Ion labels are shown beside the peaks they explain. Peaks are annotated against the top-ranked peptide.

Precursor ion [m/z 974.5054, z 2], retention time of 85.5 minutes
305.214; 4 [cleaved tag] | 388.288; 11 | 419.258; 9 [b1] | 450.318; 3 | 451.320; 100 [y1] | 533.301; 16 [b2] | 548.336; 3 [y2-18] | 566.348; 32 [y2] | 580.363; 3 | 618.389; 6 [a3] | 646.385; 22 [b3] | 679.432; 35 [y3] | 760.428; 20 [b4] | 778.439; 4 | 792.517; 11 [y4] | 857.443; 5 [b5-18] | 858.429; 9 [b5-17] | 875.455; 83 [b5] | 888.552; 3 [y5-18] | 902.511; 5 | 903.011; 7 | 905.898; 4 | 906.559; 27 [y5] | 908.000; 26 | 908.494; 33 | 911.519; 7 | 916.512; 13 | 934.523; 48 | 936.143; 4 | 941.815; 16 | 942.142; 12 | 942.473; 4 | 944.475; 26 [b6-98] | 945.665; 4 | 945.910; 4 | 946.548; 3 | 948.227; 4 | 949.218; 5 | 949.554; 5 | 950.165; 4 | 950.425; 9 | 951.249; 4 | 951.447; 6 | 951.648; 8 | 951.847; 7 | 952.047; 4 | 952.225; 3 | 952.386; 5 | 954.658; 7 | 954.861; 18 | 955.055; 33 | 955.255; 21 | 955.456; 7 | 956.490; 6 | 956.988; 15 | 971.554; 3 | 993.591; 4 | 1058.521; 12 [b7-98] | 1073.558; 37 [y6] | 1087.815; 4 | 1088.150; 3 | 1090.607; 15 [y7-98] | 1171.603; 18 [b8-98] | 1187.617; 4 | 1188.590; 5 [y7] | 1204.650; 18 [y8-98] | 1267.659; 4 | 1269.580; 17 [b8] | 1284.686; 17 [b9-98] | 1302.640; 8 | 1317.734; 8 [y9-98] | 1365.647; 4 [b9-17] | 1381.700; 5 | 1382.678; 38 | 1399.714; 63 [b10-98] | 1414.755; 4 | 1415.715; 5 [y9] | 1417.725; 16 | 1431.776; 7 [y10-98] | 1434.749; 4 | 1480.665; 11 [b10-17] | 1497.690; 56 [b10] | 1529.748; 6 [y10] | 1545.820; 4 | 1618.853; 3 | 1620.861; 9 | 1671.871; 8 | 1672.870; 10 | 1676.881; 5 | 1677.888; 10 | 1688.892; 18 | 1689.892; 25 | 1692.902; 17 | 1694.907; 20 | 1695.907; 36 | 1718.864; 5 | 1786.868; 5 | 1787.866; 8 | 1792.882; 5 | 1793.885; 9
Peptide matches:
  [TMTpro]-NNLNDS[Phospho]NILDK[TMTpro], 99%
Mods: a TMTpro tag on the N-terminus, phosphorylation on S6 and a TMTpro tag on K11 | Molecular formula: C67[13C]14H137N18[15N]4O30P | Calculated mass: 1946.9960 Da | Share of listed intensity explained: 51% | Backbone bonds with an ion: 10 of 10 | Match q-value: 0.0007 | Species: Plasmodium falciparum | Measured neutral mass: 1946.996 Da | Order not fixed by the main ion series: none

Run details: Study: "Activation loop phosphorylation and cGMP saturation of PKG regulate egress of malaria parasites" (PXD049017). The sample derives from Plasmodium falciparum 3D7. Conditions of this sample: strain: 3D7; material: schizonts; treatment: compound 2 for 2 h then washout for 15 min; extract: phosphopeptides (SMOAC TiO2 and Fe-NTA), high pH reversed-phase fraction; tmt mix: PKG-GFP control, pkg T695A and pkg T695E lines (rapamycin treated), 3 biological x 2 technical replicates; fraction: 4. The digesting enzyme was trypsin. MS2 spectra: CID, acquired on Orbitrap Eclipse.